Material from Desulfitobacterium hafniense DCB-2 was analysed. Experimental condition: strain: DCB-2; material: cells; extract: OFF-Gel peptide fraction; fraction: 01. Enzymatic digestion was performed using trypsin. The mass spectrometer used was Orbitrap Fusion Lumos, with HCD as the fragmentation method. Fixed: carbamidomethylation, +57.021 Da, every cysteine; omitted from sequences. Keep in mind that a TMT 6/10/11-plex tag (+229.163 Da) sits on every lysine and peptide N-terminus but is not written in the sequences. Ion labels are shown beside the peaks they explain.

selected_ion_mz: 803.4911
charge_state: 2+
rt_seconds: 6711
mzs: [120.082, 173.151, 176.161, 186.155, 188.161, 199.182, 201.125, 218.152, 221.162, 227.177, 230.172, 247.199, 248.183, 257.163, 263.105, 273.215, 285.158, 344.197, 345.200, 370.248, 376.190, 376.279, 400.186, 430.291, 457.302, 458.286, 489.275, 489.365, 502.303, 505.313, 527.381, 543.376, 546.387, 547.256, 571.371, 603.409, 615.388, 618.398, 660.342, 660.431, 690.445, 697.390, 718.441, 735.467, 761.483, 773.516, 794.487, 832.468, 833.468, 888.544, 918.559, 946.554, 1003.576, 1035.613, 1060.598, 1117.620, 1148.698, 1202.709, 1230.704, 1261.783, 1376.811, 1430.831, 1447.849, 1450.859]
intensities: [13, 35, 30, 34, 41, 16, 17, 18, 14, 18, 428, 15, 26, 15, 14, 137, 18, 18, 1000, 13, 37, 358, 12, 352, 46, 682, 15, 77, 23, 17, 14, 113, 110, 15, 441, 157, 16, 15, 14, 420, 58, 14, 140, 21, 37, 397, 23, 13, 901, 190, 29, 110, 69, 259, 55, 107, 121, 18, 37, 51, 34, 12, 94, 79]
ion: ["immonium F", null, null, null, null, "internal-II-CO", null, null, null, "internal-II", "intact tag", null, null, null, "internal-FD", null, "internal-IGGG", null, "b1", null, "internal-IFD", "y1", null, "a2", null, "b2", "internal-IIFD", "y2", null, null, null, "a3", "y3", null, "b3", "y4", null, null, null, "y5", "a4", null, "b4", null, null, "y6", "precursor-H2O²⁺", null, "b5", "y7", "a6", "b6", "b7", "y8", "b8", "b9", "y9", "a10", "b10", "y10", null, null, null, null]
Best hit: DIIFDIGGGIK
Estimated confidence: 99%
Other possibilities: n/a
PTMs: only the fixed ones; Molecular formula: C69[13C]8H126N14[15N]2O20; Calculated mass: 1604.9543 Da; Backbone bonds with an ion: 10 of 10; Protein: NADH dehydrogenase (Quinone) (Dhaf_1397, B8FNS8); Taxon: Desulfitobacterium hafniense